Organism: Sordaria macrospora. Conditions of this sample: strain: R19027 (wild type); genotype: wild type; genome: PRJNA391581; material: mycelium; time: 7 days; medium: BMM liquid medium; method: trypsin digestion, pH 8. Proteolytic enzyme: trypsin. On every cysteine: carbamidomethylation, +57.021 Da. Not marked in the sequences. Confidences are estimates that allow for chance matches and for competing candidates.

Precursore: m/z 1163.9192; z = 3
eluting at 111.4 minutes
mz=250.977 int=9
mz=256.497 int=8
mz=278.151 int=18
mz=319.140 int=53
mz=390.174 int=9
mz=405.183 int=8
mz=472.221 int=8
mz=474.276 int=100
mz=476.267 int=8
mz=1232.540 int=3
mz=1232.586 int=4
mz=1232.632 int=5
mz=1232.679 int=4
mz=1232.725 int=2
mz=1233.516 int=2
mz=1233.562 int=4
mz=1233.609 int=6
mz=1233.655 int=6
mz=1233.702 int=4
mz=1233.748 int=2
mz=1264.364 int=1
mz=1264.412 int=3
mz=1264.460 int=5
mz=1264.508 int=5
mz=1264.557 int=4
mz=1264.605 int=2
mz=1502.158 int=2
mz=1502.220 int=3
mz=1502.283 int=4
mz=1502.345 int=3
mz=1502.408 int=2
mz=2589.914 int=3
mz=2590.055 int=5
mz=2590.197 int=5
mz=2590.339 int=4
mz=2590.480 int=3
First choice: GNFVAPTLLTDVNHTMTVMTEETFGPVIPVMK (prob. 60%)
Neutral mass: 3488.736 Da
Peaks accounted for: 278.151 (y2); 319.140 (b3); 472.221 (b5-NH3); 474.276 (y4)